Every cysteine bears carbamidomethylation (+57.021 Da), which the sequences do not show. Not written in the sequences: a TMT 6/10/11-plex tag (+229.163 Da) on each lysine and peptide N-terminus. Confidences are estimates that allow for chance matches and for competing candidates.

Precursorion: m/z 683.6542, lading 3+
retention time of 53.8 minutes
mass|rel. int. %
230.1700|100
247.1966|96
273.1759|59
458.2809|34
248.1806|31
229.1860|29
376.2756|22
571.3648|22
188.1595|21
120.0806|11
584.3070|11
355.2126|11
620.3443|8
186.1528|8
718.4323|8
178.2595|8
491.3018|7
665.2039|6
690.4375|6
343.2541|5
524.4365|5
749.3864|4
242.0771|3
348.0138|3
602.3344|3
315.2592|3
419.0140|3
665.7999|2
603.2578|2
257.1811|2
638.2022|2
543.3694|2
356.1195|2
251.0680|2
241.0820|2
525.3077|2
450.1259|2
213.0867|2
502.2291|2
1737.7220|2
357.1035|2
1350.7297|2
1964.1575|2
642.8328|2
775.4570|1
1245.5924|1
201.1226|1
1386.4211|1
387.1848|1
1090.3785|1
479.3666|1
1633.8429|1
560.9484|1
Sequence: IDLFGS[+79.9663]DNEEEDK
Est. probability: 0.99
Mods: phosphorylation on S6
Chemical formula: C79[13C]8H136N17[15N]2O35P
Cleavages seen: 9 of 12
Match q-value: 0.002
Taxon: Homo sapiens
Observed mass: 2047.941 Da
Peptide ends: one end was not made by the enzyme
What each peak is: 230.1700 [tag ion] | 458.2809 [b2] | 376.2756 [y1] | 571.3648 [b3] | 120.0806 [imm F] | 620.3443 [y3] | 718.4323 [b4] | 491.3018 [y2] | 690.4375 [a4] | 343.2541 [b1] | 749.3864 [y4] | 602.3344 [y3-18] | 315.2592 [a1] | 543.3694 [a3] | 775.4570 [b5]

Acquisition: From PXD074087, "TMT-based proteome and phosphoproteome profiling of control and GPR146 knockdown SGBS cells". The biological source of the sample is Homo sapiens. Sample conditions: strain: SGBS; material: preadipocyte cells; extract: TiO2-enriched phosphopeptides; multiplexed conditions: control and GPR146 knockdown, 3 replicates each. Proteins were digested with trypsin. These are HCD spectra acquired on Orbitrap Fusion Lumos.